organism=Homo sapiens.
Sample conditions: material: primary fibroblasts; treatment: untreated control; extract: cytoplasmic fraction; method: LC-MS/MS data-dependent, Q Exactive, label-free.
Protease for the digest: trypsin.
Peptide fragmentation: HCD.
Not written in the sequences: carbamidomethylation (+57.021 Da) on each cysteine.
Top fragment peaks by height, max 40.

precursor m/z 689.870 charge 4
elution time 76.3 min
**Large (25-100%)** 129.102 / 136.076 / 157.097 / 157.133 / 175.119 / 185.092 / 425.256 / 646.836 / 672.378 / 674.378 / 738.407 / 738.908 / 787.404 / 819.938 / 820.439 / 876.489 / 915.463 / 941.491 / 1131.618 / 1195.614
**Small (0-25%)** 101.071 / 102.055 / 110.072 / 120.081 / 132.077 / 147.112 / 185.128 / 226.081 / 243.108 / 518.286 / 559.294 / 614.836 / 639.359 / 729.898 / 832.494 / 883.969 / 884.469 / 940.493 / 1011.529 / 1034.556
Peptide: KLEADSLEVKASKEQALQDLQQQR isolated at M+1
Estimated confidence: 60%
Marked peaks:
| m/z | ion |
|---|---|
| 820.439 | b15-H2O^2 13C |
| 819.938 | b15-H2O^2 |
| 915.463 | y7 |
| 175.119 | y1 |
| 672.378 | y5 |
| 787.404 | y6 |
| 101.071 | imm. Q |
| 559.294 | y4 |
| 102.055 | imm. E |
| 1011.529 | y8-NH3 |